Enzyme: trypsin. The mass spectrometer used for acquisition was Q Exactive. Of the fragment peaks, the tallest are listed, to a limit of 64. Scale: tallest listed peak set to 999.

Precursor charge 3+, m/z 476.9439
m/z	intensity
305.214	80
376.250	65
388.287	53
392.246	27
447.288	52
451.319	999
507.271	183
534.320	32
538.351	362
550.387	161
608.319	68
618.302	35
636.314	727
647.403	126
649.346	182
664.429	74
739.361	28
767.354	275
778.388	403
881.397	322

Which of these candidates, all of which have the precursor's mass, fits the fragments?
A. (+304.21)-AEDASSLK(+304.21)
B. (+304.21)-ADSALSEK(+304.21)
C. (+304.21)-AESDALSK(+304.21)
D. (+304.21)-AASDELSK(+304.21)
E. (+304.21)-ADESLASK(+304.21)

Pick D, (+304.21)-AASDELSK(+304.21).

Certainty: 99%
Assignments: y(1) 451.32; b(5) 778.39; y(2) 538.35; b(4) 649.35; whole tag 305.21; b(1) 376.25; b(2) 447.29; b(3) 534.32